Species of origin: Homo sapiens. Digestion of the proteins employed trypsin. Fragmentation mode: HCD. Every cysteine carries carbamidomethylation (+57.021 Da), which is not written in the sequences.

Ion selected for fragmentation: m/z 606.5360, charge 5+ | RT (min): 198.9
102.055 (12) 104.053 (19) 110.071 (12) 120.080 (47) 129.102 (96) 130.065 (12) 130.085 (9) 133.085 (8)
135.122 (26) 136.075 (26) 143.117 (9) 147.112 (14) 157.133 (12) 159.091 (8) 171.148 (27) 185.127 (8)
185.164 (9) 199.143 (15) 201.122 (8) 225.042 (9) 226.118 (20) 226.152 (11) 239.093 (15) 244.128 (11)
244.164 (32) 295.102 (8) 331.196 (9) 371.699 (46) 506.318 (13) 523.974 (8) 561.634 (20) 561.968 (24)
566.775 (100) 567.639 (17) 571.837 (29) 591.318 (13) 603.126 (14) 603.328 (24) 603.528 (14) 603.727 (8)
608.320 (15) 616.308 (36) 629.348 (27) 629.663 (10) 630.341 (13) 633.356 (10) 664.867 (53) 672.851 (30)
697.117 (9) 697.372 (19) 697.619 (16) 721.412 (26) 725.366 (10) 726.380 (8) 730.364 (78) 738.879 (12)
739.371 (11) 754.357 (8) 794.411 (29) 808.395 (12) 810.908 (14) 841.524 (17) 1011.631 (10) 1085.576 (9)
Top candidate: SRRNLDFQDVLDKLADMGIAIRVASPK
ID confidence: confident
Theoretical neutral mass: 3027.6288 Da
Precursor error: +4.9 ppm
Source protein: RNA-splicing ligase RtcB homolog (RTCB, Q9Y3I0)
Protein's organism: Homo sapiens
Measured neutral mass: 3027.644 Da
Ions assigned: 566.775 [b9²⁺]; 129.102 [y1-H2O]; 730.364 [b12²⁺]; 664.867 [y13²⁺]; 120.080 [Imm-F]; 371.699 [b6²⁺]; 616.308 [b10²⁺]; 244.164 [y2]; 672.851 [b11²⁺]; 794.411 [b13²⁺]; 571.837 [y11²⁺]; 629.348 [y12²⁺]; 721.412 [y14²⁺]; 603.328 [precursor-NH3⁵⁺ M+1]; 104.053 [Imm-M]; 567.639 [b14³⁺]; 841.524 [y8]; 603.126 [precursor-NH3⁵⁺]; 147.112 [y1]; 603.528 [precursor-NH3⁵⁺ M+2]; 591.318 [b15³⁺]; 506.318 [y10²⁺]; 157.133 [int(LA-CO)]; 226.152 [y2-H2O]; 244.128 [int(DK)]; 1011.631 [y10]; 629.663 [b16³⁺]; 725.366 [b6-NH3]; 331.196 [y3]; 130.085 [y1-NH3]; 523.974 [y15³⁺]; 603.727 [precursor-NH3⁵⁺ M+3]; 185.127 [int(LA)]